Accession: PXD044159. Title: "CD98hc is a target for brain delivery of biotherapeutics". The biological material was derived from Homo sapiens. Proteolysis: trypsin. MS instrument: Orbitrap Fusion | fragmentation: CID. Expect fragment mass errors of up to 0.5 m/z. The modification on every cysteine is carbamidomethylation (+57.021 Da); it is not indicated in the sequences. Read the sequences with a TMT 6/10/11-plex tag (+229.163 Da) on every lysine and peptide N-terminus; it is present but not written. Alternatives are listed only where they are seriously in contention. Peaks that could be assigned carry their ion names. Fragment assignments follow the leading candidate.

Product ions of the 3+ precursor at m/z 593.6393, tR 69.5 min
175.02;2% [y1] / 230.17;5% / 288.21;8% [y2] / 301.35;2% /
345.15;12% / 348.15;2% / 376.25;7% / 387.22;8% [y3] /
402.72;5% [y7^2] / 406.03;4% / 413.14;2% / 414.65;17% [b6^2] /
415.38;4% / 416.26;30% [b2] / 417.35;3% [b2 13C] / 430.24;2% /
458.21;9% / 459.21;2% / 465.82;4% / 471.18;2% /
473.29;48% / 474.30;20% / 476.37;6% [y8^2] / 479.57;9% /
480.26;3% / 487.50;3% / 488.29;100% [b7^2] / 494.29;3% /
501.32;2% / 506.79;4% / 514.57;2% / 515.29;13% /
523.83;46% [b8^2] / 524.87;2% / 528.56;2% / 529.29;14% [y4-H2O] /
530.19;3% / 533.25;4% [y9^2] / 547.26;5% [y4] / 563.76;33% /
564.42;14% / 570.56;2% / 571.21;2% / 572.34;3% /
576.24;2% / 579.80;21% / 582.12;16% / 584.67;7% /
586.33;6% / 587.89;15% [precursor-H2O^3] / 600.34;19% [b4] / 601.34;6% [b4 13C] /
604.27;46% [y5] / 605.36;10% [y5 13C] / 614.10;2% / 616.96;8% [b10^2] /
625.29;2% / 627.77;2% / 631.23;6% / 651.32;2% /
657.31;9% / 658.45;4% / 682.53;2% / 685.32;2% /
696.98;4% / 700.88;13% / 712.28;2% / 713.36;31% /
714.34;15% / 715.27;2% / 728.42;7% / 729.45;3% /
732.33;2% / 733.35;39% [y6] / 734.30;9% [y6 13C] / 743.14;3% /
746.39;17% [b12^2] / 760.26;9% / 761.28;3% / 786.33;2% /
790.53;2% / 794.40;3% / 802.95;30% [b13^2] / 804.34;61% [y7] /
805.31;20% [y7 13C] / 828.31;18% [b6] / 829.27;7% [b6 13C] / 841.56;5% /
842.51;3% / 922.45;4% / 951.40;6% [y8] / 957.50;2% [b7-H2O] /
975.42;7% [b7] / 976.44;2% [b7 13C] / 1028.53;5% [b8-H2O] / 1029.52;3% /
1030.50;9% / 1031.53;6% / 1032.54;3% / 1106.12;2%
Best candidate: SVPSNNFAEGCVLR (high, 99%)
Mods: only the fixed ones; Elemental formula: C73[13C]4H124N21[15N]O24S; Error: -1.3 ppm; Backbone bonds with an ion: 11 of 13; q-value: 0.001; Precursor neutral mass: 1777.896 Da; Residues whose order the peaks leave open: S1-V2, P3-S4